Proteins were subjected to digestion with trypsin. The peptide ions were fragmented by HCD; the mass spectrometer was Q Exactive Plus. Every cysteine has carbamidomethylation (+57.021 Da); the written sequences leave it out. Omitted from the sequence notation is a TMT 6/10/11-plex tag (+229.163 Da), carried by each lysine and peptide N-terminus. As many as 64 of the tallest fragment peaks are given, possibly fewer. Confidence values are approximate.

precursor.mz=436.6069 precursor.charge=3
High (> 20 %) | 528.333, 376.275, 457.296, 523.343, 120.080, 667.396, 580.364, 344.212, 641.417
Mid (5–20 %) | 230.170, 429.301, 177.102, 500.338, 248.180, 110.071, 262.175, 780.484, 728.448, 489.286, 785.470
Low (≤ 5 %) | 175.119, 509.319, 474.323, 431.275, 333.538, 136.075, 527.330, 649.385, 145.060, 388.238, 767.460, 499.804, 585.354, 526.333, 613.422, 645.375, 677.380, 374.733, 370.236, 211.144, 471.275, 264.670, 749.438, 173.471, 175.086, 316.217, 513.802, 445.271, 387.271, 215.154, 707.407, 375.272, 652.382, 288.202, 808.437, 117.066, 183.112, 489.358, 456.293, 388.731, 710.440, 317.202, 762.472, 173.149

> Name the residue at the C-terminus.
Lysine, written K.

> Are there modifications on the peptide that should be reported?
The answer is no.

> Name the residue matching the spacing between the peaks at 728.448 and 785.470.
The spacing comes out at 57.022. That corresponds to glycine (G), residue mass 57.021.

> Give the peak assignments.
int. SG-CO at 117.066, immonium F at 120.080, int. SG at 145.060, cleaved tag at 230.170, y2++ at 262.175, a1+ at 316.217, b1+ at 344.212, y1+ at 376.275, a2+ at 429.301, b2+ at 457.296, a3+ at 500.338, y2+ at 523.343, b3+ at 528.333, y3+ at 580.364, a4+ at 613.422, b4+ at 641.417, y4-H2O+ at 649.385, y4+ at 667.396, b5-H2O+ at 710.440, b5+ at 728.448, y5-H2O+ at 762.472, b6-H2O+ at 767.460, y5+ at 780.484, b6+ at 785.470

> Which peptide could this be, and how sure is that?
* NLALSGFK 0.99

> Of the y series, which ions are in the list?
y1, y2, y3, y4 and y5.

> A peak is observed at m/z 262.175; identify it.
The ion observed at m/z 262.175 is y2++. It represents the last 2 residues (FK), charge 2+.